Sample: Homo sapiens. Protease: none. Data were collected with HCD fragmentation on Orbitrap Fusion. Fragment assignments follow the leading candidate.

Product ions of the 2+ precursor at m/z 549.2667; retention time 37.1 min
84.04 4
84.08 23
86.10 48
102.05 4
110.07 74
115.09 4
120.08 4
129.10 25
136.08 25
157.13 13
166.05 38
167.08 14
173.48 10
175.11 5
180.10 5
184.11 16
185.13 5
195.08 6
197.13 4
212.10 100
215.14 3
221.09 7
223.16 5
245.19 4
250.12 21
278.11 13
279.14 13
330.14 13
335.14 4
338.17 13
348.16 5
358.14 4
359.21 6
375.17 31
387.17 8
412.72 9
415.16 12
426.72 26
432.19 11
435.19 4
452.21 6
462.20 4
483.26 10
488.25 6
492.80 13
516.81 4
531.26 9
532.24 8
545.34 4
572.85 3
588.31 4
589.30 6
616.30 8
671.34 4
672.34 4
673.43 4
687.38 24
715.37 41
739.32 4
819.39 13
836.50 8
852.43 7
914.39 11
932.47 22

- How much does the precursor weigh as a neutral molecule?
  In daltons, 1096.519, from (m/z − 1.00728) × 2.

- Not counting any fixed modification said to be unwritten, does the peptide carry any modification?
  Yes. To be listed: oxidation on M9.

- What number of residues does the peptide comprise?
  9 residues.

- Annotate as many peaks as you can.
  84.04  immonium E-H2O
84.08  immonium K-NH3
86.10  immonium L/I
102.05  immonium E
166.05  y1
215.14  y2-CH4SO
279.14  y2
359.21  b3
488.25  b4
589.30  b5
672.34  b6-H2O
739.32  y6
819.39  b7
932.47  b8

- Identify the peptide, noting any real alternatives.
  KMVETTELM[+15.9949]
Estimated confidence: 99%
Next best: none close